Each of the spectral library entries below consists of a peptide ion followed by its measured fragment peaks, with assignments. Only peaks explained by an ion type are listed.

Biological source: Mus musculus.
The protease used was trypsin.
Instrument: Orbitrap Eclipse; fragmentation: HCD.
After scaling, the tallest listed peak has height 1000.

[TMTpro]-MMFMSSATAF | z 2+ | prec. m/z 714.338
120.081 / 403 (F immonium)
145.097 / 151 (int. AT-28)
147.076 / 33 (int. SS-28)
155.081 / 95 (int. AT-18)
157.061 / 57 (int. SS-18)
159.076 / 28 (int. SA)
166.086 / 217 (y1)
173.092 / 167 (int. AT)
175.071 / 67 (int. SS)
201.069 / 66 (int. MS-18)
219.080 / 29 (int. MS)
237.123 / 116 (y2)
242.113 / 246 (int. SAT-18)
260.124 / 31 (int. SAT)
279.116 / 28 (int. MF)
305.214 / 56 (tag ion)
408.260 / 63 (a1)
436.255 / 378 (b1)
539.301 / 44 (a2)
567.295 / 1000 (b2)
686.369 / 203 (a3)
817.409 / 97 (a4)
845.403 / 769 (b4)
904.441 / 67 (a5)
914.425 / 314 (b5-18)
932.435 / 393 (b5)
991.471 / 40 (a6)
1001.456 / 281 (b6-18)
1019.467 / 167 (b6)
1072.492 / 54 (b7-18)
1090.503 / 71 (b7)
1173.542 / 40 (b8-18)
Conf.: 99%